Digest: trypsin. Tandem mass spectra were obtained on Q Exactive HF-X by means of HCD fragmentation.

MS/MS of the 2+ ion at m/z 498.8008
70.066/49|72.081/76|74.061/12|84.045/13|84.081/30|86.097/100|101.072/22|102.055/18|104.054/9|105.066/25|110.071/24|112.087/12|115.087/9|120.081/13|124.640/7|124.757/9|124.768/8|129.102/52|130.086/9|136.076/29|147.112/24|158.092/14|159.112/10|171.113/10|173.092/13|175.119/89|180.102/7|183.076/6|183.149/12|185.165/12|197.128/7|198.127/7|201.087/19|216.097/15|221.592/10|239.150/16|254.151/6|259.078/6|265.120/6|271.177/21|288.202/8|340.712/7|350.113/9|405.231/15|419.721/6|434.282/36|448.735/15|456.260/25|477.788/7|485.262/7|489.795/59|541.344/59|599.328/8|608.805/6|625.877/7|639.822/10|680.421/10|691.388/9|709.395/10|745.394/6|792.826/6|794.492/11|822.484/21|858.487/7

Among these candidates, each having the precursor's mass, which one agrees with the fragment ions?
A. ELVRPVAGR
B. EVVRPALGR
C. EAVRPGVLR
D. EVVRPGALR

EAVRPGVLR, labeled C. Matched b and y ions stand at 3 for A, 3 for B, 9 for C and 5 for D.

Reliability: 0.98
Identified fragments:
86.097 Imm-L/I
175.119 y_1+
72.081 Imm-V
489.795 p-H2O++
541.344 y_5+
70.066 Imm-P
434.282 y_8++
456.260 b_4+
822.484 b_8+
271.177 y_5++
201.087 b_2+
102.055 a_1+
158.092 y_1-NH3+
173.092 a_2+
84.045 Imm-E-H2O
112.087 Imm-R-NH3
794.492 a_8+
171.113 int(AV)
709.395 b_7+
680.421 y_6-NH3+
691.388 b_7-H2O+
288.202 y_2+
340.712 y_6-NH3++
254.151 int(PGV)
183.076 b_2-H2O+